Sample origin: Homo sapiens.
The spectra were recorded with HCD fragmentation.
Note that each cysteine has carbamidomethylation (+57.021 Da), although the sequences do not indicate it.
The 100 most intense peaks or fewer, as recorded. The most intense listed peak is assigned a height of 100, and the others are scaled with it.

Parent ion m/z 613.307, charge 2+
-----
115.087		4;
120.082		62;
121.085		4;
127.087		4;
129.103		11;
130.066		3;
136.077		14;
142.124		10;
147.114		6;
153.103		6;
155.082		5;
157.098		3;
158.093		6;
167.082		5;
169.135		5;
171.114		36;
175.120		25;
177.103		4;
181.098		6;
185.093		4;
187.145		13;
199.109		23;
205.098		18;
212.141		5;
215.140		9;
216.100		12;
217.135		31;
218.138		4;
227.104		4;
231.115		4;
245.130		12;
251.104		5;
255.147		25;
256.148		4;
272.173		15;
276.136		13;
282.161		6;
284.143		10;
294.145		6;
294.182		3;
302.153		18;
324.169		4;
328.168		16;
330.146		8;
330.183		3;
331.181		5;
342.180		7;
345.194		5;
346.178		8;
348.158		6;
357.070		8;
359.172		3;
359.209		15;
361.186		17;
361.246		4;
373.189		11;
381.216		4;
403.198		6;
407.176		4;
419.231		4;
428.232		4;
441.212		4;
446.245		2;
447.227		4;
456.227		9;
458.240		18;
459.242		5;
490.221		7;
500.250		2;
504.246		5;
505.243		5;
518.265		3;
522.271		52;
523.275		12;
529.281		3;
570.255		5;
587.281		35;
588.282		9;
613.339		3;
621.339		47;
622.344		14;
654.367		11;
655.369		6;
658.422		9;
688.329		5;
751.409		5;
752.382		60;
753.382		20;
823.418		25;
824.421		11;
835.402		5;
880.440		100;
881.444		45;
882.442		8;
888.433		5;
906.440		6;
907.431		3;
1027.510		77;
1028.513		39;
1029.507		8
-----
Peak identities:
| m/z | ion |
|---|---|
| 120.082 | imm F |
| 121.085 | imm F iso1 |
| 136.077 | imm Y |
| 157.098 | internal SP-CO |
| 158.093 | y1-NH3 |
| 167.082 | internal SP-H2O |
| 171.114 | a2 |
| 175.120 | y1 |
| 177.103 | internal FG-CO |
| 181.098 | b2-H2O |
| 185.093 | internal SP |
| 199.109 | b2 |
| 205.098 | internal FG |
| 217.135 | internal PF-CO |
| 218.138 | internal PF-CO iso1 |
| 231.115 | internal MV |
| 245.130 | internal PF |
| 251.104 | internal YS |
| 255.147 | y2-NH3 |
| 256.148 | y2-NH3 iso1 |
| 272.173 | y2 |
| 276.136 | internal FGA |
| 302.153 | internal PFG |
| 328.168 | b3-H2O |
| 330.146 | internal YSP-H2O |
| 342.180 | y3-NH3 |
| 346.178 | b3 |
| 348.158 | internal YSP |
| 359.209 | y3 |
| 373.189 | internal PFGA |
| 403.198 | b4 |
| 407.176 | internal FGAM |
| 447.227 | internal VYSP |
| 456.227 | b5-H2O |
| 505.243 | y4-NH3 |
| 522.271 | y4 |
| 523.275 | y4 iso1 |
| 621.339 | y5 |
| 622.344 | y5 iso1 |
| 752.382 | y6 |
| 753.382 | y6 iso1 |
| 823.418 | y7 |
| 824.421 | y7 iso1 |
| 880.440 | y8 |
| 881.444 | y8 iso1 |
| 882.442 | y8 iso2 |
| 1027.510 | y9 |
| 1028.513 | y9 iso1 |
Shortlist:
1. TPFGAMVYSPR	firm
Modifications: none
Chemical formula: C56H84N14O15S
Intensity explained: 73%
Protein: Glutathione hydrolase 5 proenzyme (GGT5, P36269)
Taxon: Homo sapiens